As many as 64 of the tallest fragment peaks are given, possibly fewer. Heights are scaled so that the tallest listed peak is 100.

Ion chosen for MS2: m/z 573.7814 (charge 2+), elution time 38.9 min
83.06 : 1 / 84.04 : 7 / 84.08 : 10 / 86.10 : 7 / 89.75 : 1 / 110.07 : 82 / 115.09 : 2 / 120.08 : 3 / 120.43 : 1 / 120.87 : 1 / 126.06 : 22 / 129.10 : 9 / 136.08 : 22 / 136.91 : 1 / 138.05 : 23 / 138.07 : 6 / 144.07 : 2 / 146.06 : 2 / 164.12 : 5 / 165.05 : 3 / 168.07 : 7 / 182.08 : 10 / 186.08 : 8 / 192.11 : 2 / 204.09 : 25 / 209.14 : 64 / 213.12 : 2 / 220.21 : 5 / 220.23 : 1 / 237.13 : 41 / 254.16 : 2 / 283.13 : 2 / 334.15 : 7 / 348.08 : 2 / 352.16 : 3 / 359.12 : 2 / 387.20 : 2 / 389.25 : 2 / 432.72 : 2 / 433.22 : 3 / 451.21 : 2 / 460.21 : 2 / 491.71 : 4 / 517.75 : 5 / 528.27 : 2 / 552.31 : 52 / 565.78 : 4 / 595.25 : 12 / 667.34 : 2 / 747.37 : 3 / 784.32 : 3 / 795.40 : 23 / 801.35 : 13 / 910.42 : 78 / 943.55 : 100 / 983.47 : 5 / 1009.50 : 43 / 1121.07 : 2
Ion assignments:
84.04: imm. Q-NH3
86.10: imm. L/I
110.07: imm. H
136.08: imm. Y
182.08: y1
209.14: a2
237.13: b2
283.13: y2
334.15: b3-H2O
352.16: b3
359.12: int DQD
432.72: b7 2+
552.31: y4
595.25: b5
667.34: y5
795.40: y6
910.42: y7
1009.50: y8
Proposed sequence: HVDQDLRTY, almost certain, 99%
Modified residues: none
Calculated monoisotopic mass: 1145.5465 Da
Explained intensity: 61%
Backbone bonds with an ion: 7 of 8
Taxon: Homo sapiens
Neutral mass: 1145.548 Da
Residues whose order the peaks leave open: L6-R7

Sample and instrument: Taxon: Homo sapiens. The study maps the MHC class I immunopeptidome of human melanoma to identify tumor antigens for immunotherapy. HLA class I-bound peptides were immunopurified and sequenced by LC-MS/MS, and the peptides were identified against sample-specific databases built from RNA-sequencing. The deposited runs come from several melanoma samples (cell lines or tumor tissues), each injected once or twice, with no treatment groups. The sample: extract: MHC class I immunoprecipitated peptides. Undigested sample; no protease applied. The spectra were recorded on orbitrap.